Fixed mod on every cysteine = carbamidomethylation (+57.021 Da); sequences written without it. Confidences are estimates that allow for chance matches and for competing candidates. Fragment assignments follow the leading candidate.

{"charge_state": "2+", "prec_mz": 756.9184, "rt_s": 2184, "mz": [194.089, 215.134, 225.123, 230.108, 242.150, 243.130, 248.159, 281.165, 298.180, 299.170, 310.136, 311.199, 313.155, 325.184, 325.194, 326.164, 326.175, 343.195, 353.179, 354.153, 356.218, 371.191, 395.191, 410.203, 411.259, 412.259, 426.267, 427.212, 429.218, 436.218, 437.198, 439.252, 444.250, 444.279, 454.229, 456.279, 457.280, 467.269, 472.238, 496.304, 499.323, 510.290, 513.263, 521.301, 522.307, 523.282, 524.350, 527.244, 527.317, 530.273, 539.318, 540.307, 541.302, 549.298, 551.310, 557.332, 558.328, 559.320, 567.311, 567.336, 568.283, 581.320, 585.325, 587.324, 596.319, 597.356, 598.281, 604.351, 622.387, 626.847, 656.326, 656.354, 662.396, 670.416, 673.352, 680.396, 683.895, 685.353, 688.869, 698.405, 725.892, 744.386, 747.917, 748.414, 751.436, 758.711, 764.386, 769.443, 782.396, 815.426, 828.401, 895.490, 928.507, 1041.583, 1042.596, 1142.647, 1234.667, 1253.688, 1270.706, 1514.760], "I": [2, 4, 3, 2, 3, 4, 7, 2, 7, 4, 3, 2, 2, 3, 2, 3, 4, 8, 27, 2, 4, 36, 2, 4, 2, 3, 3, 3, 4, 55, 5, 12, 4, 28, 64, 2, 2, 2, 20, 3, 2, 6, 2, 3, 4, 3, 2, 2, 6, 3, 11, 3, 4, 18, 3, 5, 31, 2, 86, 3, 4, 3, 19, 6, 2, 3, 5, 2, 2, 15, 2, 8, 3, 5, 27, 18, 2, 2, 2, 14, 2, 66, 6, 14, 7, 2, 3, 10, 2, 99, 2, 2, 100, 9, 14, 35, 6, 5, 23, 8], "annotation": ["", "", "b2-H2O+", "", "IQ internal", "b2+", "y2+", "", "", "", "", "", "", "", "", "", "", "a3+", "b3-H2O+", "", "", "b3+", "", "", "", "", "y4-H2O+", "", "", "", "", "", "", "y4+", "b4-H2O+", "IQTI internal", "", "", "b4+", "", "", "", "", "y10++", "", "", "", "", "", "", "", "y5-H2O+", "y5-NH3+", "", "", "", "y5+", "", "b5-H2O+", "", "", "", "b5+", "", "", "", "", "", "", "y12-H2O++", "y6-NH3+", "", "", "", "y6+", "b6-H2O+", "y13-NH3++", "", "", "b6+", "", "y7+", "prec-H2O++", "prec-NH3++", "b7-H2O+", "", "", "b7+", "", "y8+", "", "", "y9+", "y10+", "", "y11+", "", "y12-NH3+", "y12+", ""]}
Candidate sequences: {"EIQTILAADNPVTK": "high"}
Molecular formula: C66H113N17O23; Monoisotopic mass: 1511.8195 Da; Mass error: +1.8 ppm; Bond coverage: 10 of 13; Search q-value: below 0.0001; Taxon: Caulobacter vibrioides

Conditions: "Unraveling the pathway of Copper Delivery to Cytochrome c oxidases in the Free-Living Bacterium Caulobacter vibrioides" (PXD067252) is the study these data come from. The sample was obtained from Caulobacter vibrioides NA1000. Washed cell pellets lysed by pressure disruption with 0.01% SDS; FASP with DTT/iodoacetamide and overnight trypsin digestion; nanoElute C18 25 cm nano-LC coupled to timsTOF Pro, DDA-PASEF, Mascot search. Recorded for this sample: strain: NA1000; material: whole cells. The peptides result from digestion with trypsin. The mass spectrometer used for acquisition was timsTOF Pro.